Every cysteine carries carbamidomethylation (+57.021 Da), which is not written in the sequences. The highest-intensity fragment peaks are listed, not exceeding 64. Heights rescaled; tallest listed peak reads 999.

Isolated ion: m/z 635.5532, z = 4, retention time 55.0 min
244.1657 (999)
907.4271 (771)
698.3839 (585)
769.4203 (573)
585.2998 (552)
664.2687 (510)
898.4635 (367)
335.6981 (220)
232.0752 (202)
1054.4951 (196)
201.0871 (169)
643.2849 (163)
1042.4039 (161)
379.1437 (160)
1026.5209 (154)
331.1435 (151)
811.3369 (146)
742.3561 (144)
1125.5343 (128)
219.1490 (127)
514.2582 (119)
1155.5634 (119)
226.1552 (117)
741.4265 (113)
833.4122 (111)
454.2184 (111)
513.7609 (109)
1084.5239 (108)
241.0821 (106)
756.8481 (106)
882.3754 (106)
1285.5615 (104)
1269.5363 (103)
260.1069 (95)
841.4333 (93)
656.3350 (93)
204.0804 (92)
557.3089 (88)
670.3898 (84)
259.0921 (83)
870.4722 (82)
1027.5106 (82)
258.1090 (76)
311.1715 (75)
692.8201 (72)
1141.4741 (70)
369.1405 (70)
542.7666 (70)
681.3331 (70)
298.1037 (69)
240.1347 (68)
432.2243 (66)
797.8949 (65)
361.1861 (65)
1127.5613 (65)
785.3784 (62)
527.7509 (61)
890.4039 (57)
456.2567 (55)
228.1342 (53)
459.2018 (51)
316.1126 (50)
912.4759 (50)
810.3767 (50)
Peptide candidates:
1) AIRDEIAEEGAVCAFPEANHDPK	99%
Modified residues: only the fixed ones
Precursor error: +1.1 ppm
Backbone bonds with an ion: 15 of 22
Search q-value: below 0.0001
From protein: High-affinity zinc uptake system protein ZnuA (znuA, A1B9L0)
Protein positions: 255-277
Residues the ladder does not order: A1-D4, A18-D21, P22-K23
Matched peaks: 244.1657 = y2 | 907.4271 = y8 | 698.3839 = b6 | 769.4203 = b7 | 585.2998 = b5 | 664.2687 = int(PEANHD) | 898.4635 = b8 | 232.0752 = int(CA) | 1054.4951 = y9 | 201.0871 = int(AE) | 643.2849 = y11++ | 379.1437 = int(CAF) | 331.1435 = int(AVC) | 1125.5343 = y10 | 514.2582 = b9++ | 1155.5634 = b11 | 226.1552 = y2-H2O | 741.4265 = a7 | 454.2184 = y8++ | 1084.5239 = b10 | 241.0821 = int(EE-H2O) | 756.8481 = y14++ | 1285.5615 = y11 | 260.1069 = int(VC) | 204.0804 = int(CA-CO) | 670.3898 = a6 | 259.0921 = int(EE) | 870.4722 = a8 | 1027.5106 = b9 | 258.1090 = int(EGA) | 692.8201 = y12++ | 542.7666 = b10++ | 681.3331 = y6 | 298.1037 = int(EEG-H2O) | 527.7509 = y9++ | 890.4039 = y8-NH3 | 456.2567 = b4 | 228.1342 = int(GAV) | 316.1126 = int(EEG) | 810.3767 = y7

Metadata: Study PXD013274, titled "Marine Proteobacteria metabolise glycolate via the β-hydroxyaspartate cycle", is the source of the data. Sample source (organism): Paracoccus denitrificans PD1222. Experimental condition: strain: PD1222; material: cells; time: mid-exponential phase; extract: SDS lysate, tryptic peptides (SP3). Proteins were proteolysed with trypsin. Which instrument? Q Exactive.